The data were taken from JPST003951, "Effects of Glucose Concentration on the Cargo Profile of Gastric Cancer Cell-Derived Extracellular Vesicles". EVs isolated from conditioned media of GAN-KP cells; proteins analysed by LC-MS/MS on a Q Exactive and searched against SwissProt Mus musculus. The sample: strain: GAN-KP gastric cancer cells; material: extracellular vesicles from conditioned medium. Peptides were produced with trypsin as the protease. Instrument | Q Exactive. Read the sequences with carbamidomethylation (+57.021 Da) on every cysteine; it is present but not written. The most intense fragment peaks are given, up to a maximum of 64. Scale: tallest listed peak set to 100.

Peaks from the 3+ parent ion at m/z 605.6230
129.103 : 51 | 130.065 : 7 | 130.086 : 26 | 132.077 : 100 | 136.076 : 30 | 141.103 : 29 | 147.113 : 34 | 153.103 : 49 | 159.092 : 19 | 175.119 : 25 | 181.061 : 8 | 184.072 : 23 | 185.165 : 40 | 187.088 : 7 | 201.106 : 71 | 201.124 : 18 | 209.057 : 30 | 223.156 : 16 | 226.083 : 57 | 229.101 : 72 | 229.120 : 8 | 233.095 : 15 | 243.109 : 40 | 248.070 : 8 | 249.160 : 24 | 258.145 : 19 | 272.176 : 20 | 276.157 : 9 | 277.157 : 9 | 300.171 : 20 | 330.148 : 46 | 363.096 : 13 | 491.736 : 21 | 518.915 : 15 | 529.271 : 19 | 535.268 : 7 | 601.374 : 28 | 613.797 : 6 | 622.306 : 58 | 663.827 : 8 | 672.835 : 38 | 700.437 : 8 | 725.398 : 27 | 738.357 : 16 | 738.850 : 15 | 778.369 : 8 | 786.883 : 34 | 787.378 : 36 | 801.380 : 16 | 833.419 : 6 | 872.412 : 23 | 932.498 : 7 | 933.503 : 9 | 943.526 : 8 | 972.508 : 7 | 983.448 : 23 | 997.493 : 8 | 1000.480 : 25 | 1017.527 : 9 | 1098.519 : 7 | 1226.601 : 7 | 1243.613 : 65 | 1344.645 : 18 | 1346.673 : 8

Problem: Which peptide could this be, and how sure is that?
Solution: NQPMTPEAVRDNWEK
Estimated confidence: confident

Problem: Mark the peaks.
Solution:
y(1)-H2O 129.103
y(1)-NH3 130.086
y(1) 147.113
imm(W) 159.092
b(2)-NH3 226.083
b(2) 243.109
y(2)-H2O 258.145
y(2) 276.157
internal-PMT 330.148
y(10)-NH3(2+) 613.797
y(10)(2+) 622.306
y(11)-H2O(2+) 663.827
y(11)(2+) 672.835
y(12)(2+) 738.357
y(13)-NH3(2+) 778.369
y(13)(2+) 786.883
y(13)(2+)+i 787.378
y(8)-NH3 1000.480
y(8) 1017.527
y(10)-NH3 1226.601
y(10) 1243.613
y(11) 1344.645

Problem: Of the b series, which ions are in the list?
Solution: b2.